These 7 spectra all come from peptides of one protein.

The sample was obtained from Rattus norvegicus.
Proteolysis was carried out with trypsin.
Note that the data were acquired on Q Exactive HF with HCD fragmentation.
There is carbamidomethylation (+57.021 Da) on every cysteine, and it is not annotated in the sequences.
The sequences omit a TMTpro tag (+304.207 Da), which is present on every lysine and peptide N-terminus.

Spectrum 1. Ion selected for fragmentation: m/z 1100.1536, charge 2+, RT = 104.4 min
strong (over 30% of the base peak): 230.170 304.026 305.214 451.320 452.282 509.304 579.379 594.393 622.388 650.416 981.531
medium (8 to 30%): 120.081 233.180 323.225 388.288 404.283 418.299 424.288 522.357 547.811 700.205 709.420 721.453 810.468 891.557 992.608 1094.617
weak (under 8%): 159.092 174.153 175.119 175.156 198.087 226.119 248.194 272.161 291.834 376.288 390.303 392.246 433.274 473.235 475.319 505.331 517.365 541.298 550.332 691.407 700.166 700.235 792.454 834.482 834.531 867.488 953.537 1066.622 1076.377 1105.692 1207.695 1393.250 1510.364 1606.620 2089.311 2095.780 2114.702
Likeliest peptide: FGISTGNIITGLAAGAK (0.99)
Fragment annotation: imm(F) (120.081); int ITG (272.161); tag ion (305.214); a1 (424.288); y1 (451.320); b1 (452.282); y2-NH3 (505.331); b2 (509.304); y2 (522.357); y3 (579.379); a3 (594.393); b3 (622.388); y4 (650.416); b4-H2O (691.407); b4 (709.420); y5 (721.453); b5-H2O (792.454); b5 (810.468); y6 (834.531); b6 (867.488); y7 (891.557); a7 (953.537); b7 (981.531); y8 (992.608); a8 (1066.622); b8 (1094.617); y9 (1105.692); b9 (1207.695)

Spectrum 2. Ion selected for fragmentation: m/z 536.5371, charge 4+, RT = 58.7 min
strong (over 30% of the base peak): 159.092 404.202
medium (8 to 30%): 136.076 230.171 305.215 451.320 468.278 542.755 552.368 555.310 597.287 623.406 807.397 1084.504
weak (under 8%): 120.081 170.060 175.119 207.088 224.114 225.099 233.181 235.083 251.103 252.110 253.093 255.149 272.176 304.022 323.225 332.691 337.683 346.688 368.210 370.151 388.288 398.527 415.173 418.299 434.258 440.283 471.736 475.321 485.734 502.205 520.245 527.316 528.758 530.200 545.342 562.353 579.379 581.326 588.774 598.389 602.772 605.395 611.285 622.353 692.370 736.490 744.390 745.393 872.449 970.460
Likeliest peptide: YSHDYNHWLATK (0.99)
Fragment annotation: imm(Y) (136.076); imm(W) (159.092); int SH-H2O (207.088); int NH-CO (224.114); int SH (225.099); int NH (252.110); int HD (253.093); tag ion (305.215); b3-H2O^2 (337.683); b3^2 (346.688); b4^2 (404.202); int YNH (415.173); a1 (440.283); y1 (451.320); b1 (468.278); b5^2 (485.734); a2 (527.316); int HDYN (530.200); b6^2 (542.755); y2 (552.368); b2 (555.310); b7-NH3^2 (602.772); y3-H2O (605.395); b7^2 (611.285); y3 (623.406); b3 (692.370); y4 (736.490); b4 (807.397); b5 (970.460); b6 (1084.504)

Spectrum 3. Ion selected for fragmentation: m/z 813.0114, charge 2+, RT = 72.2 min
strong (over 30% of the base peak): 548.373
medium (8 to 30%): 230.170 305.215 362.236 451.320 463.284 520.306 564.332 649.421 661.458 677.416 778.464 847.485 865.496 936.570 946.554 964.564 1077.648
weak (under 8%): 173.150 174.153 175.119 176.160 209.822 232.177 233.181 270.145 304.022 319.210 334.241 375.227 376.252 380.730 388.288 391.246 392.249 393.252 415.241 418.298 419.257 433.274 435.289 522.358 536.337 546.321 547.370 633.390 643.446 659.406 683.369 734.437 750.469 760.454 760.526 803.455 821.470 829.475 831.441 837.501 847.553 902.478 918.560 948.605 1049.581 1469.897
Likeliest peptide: GTTITSVLPK (0.99)
Fragment annotation: tag ion (305.215); a1 (334.241); b1 (362.236); a2 (435.289); y1 (451.320); b2 (463.284); a3 (536.337); b3-H2O (546.321); y2 (548.373); b3 (564.332); y3-H2O (643.446); a4 (649.421); b4-H2O (659.406); y3 (661.458); b4 (677.416); a5 (750.469); b5-H2O (760.454); y4 (760.526); b5 (778.464); a6 (837.501); b6-H2O (847.485); y5 (847.553); b6 (865.496); a7 (936.570); b7-H2O (946.554); y6 (948.605); b7 (964.564); b8 (1077.648)

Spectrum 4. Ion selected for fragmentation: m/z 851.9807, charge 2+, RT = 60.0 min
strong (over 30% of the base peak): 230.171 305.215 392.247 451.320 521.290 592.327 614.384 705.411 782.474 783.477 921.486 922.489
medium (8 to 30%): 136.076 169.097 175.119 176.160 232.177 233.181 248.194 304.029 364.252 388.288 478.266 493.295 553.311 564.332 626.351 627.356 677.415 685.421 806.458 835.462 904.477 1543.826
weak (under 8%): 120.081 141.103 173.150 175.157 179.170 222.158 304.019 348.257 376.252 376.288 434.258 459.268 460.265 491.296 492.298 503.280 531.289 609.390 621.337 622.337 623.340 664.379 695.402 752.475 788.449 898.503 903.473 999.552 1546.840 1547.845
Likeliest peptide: SEALTDPAYK (0.99)
Fragment annotation: imm(Y) (136.076); int PA-CO (141.103); int PA (169.097); tag ion (305.215); a1 (364.252); b1 (392.247); y1 (451.320); a2 (493.295); b2-H2O (503.280); b2 (521.290); a3 (564.332); b3 (592.327); y2 (614.384); a4 (677.415); y3 (685.421); b4 (705.411); y4 (782.474); y4 isotope (783.477); b5-H2O (788.449); b5 (806.458); b6-H2O (903.473); b6 (921.486); b6 isotope (922.489)

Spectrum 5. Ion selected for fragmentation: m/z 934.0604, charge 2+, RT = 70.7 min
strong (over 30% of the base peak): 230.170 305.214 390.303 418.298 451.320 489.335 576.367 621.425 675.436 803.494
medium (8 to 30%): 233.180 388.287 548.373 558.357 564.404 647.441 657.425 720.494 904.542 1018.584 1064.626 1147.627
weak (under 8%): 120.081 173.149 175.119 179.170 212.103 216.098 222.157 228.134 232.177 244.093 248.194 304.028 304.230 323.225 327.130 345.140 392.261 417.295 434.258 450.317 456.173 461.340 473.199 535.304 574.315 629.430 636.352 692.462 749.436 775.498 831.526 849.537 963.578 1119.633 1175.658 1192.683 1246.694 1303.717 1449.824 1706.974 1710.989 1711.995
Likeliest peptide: IASVQTNEVGLK (0.99)
Fragment annotation: int TN (216.098); int VQ (228.134); int NE (244.093); tag ion (305.214); int TNE-H2O (327.130); int TNE (345.140); a1 (390.303); b1 (418.298); y1 (451.320); a2 (461.340); int QTNE (473.199); b2 (489.335); a3 (548.373); b3-H2O (558.357); y2 (564.404); b3 (576.367); y3 (621.425); a4 (647.441); b4-H2O (657.425); b4 (675.436); y4 (720.494); a5 (775.498); b5 (803.494); y5-H2O (831.526); y5 (849.537); b6 (904.542); y6 (963.578); b7 (1018.584); y7 (1064.626); a8 (1119.633); b8 (1147.627); y8-NH3 (1175.658); y8 (1192.683); b9 (1246.694); b10 (1303.717); y11 (1449.824)

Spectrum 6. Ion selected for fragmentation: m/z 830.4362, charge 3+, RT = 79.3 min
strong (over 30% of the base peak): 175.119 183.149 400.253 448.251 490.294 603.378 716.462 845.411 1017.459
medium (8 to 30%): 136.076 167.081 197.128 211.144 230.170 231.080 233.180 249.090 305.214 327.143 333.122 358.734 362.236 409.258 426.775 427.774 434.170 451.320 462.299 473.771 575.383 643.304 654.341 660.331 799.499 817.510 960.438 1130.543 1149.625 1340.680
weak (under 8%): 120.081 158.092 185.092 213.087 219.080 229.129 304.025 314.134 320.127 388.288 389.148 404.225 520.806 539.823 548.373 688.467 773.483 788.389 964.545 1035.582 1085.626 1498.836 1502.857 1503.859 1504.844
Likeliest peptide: GQILTM(+15.99)ANPIIGN(+0.98)GGAPDTTAR (0.99)
Fragment annotation: y1-NH3 (158.092); y1 (175.119); int PI-CO (183.149); int PD-CO (185.092); int PI (211.144); int PD (213.087); int M(+15.99)A (219.080); y2-NH3 (229.129); int TM(+15.99)-H2O (231.080); int TM(+15.99) (249.090); tag ion (305.214); int PDT (314.134); int TM(+15.99)A (320.127); int M(+15.99)AN (333.122); b1 (362.236); int TM(+15.99)AN (434.170); y4 (448.251); a2 (462.299); b2 (490.294); a3 (575.383); b3 (603.378); y6-NH3 (643.304); y6 (660.331); a4 (688.467); b4 (716.462); y8 (788.389); b5-H2O (799.499); b5 (817.510); y9 (845.411); y10 (960.438); b6 (964.545); y11 (1017.459); b7 (1035.582); b8-CH4SO (1085.626); y12 (1130.543); b8 (1149.625); y14 (1340.680)

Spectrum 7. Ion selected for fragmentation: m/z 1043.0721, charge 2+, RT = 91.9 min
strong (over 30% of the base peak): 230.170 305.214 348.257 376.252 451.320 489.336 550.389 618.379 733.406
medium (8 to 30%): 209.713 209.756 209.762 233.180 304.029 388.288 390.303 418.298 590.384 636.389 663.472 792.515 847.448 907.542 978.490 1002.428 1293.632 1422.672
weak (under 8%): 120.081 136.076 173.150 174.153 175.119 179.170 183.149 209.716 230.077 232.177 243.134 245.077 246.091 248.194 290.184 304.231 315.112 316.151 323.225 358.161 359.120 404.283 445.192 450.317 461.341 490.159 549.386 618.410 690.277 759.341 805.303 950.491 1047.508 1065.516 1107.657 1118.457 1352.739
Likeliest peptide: ALEN(+0.98)NMSLDEIVK (0.99)
Fragment annotation: int N(+0.98)N (230.077); int LE (243.134); int EN(+0.98) (245.077); int NM (246.091); tag ion (305.214); int SLD (316.151); a1 (348.257); int LEN(+0.98) (358.161); int EN(+0.98)N (359.120); b1 (376.252); int SLDE (445.192); y1 (451.320); a2 (461.341); b2 (489.336); int EN(+0.98)NM (490.159); y2 (550.389); a3 (590.384); b3 (618.379); y3 (663.472); b4 (733.406); y4 (792.515); b5 (847.448); y5 (907.542); a6 (950.491); b6 (978.490); b7-H2O (1047.508); b7 (1065.516); y7 (1107.657); b9 (1293.632); y9 (1352.739); b10 (1422.672)

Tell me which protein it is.
Carbamoyl-phosphate synthase [ammonia], mitochondrial (Cps1, P07756).

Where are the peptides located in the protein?
SEALTDPAYK (81-90), GQILTMANPIIGNGGAPDTTAR (91-112), YSHDYNHWLATK (136-147), FGISTGNIITGLAAGAK (291-307), GTTITSVLPK (403-412), IASVQTNEVGLK (466-477), ALENNMSLDEIVK (857-869).

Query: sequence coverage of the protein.
Residues covered: 96; residues in the protein: 1500; coverage: 6%.